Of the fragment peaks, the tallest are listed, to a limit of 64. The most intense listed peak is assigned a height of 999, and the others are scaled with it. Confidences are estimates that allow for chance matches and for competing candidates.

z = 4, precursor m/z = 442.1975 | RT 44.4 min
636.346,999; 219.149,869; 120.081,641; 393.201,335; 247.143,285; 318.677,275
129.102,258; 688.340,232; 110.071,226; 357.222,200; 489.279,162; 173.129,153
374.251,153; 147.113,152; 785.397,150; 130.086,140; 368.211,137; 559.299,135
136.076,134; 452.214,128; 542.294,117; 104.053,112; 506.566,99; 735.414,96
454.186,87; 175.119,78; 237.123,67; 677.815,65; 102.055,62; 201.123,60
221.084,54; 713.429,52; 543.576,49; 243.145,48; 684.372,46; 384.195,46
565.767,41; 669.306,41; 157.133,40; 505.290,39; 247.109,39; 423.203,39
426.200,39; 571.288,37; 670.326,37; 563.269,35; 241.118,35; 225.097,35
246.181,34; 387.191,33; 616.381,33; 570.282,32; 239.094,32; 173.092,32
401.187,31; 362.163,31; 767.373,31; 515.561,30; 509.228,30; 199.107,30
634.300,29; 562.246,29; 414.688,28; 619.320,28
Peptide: M[Oxidation]TYSHEVEHMC[Carbamidomethyl]VVK
Match probability: 99%
Could also be: -
Modified residues: oxidation on M1 and carbamidomethylation on C11
Formula: C74H116N20O24S3
Explained intensity: 23%
Cleavages seen: 8 of 13
Neutral mass: 1764.761 Da
Assigned peaks: y1+ = 147.113 | y2+ = 246.181 | y3++ = 173.129 | y6++ = 387.191 | y9++ = 565.767 | y10++ = 634.300 | y10+++ = 423.203 | y11++ = 677.815 | y11+++ = 452.214 | y12+++ = 506.566 | y1-H2O+ = 129.102 | y1-NH3+ = 130.086 | y11-NH3++ = 669.306 | p-CH4SO++++ = 426.200 | imm. E = 102.055 | imm. M = 104.053 | imm. H = 110.071 | imm. Y = 136.076
Probably mixed in: FVFDKAR [z=2] - y1+ = 175.119 | b2+ = 247.143 | y3+ = 374.251 | y4+ = 489.279 | y5+ = 636.346 | y6+ = 735.414

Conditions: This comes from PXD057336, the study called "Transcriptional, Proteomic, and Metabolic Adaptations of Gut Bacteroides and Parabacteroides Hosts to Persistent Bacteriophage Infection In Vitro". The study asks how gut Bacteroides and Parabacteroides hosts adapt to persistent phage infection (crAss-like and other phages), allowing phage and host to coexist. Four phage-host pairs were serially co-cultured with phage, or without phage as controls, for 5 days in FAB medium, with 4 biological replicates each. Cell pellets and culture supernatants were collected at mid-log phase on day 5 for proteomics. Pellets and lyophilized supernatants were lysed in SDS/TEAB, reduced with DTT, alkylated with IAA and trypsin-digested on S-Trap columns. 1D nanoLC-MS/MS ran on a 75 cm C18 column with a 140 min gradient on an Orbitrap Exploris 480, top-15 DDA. Proteins were proteolysed with trypsin. Data were collected with HCD fragmentation on Orbitrap Exploris 480.